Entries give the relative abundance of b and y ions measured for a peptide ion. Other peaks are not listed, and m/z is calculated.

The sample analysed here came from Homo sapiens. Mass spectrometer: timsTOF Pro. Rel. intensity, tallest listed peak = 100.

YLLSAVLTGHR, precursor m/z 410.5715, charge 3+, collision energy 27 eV
277.155	47	b2
369.199	65	y3
470.247	65	y4
583.331	100	y5
682.399	77	y6
753.437	89	y7
840.469	67	y8

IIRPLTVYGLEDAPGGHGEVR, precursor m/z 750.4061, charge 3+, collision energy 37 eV
274.187	20	y2
383.277	13	b3
404.707	31	y8++
440.225	17	y9++
460.251	23	y4
478.800	30	b8++
507.311	26	b9++
562.260	19	y11++
593.413	23	b5
628.374	20	b11++
647.313	22	y13++
685.888	41	b12++
694.461	18	b6
711.353	27	y7
793.529	26	b7
808.406	100	y8
879.443	17	y9
956.593	13	b8
994.470	18	y10
1012.021	7	y19++
1013.614	8	b9
1123.513	3	y11
1126.698	36	b10
1370.768	7	b12
1441.805	13	b13

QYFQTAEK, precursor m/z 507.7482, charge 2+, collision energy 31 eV
347.193	83	y3
448.240	75	y4
576.299	27	y5
668.304	61	b5
723.367	100	y6
886.430	52	y7